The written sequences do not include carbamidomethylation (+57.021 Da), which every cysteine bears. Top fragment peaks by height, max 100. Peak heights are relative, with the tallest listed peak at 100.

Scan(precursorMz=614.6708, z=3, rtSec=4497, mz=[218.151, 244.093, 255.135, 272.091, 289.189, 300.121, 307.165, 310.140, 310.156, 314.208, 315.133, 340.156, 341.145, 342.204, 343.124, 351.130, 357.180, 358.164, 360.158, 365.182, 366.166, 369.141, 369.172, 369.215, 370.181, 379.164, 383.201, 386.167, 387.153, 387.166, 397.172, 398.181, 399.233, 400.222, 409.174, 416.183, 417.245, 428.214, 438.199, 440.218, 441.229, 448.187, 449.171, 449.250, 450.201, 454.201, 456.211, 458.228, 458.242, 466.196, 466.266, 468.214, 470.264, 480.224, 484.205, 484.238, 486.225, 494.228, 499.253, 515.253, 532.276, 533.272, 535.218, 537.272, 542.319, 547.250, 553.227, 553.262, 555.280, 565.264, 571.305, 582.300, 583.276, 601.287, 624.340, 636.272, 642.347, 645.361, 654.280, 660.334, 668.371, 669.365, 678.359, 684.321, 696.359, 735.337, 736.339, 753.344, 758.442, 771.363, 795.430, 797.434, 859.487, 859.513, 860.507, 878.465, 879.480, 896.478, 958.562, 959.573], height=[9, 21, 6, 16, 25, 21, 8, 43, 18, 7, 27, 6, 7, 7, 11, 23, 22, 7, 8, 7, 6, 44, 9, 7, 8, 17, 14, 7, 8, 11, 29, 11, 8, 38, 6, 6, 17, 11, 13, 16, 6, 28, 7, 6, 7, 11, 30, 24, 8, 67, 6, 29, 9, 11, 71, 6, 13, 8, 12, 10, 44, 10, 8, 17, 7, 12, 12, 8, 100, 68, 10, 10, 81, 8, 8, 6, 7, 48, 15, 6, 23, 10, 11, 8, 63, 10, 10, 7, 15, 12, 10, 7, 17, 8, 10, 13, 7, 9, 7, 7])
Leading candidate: TSPPDSSVIVTLLDQAAK - near certain
PTMs: none; Molecular formula: C80H136N20O29; Calculated mass: 1840.9782 Da; Precursor mass error: +6.7 ppm; Matched intensity: 17%; Bond coverage: 10 of 17; Protein: NAD-dependent protein deacetylase sirtuin-1 (SIRT1, Q96EB6); Protein positions: 544-561; Species: Homo sapiens; Observed mass: 1840.991 Da; Stretches of unproven order: T1-P4, D5-V8, A17-K18
Annotation:
m/z 218.151: y2
m/z 289.189: y3
m/z 417.245: y4
m/z 532.276: y5
m/z 645.361: y6
m/z 758.442: y7
m/z 859.487: y8
m/z 958.562: y9
m/z 383.201: b4
m/z 771.363: b8
m/z 400.222: y4-NH3
m/z 515.253: y5-NH3
m/z 365.182: b4-H2O
m/z 654.280: b7-H2O
m/z 753.344: b8-H2O
m/z 959.573: y9 M+1

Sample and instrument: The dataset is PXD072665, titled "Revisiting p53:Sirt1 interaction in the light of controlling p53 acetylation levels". The sample was obtained from Homo sapiens. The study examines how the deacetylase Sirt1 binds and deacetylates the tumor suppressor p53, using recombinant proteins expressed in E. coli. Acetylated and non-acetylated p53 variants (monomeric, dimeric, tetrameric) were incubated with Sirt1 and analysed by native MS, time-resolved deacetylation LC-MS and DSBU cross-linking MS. Recorded for this sample: material: recombinant Sirt1; treatment: DSBU cross-linking; extract: AspN and trypsin digest. Protein digestion was performed with trypsin.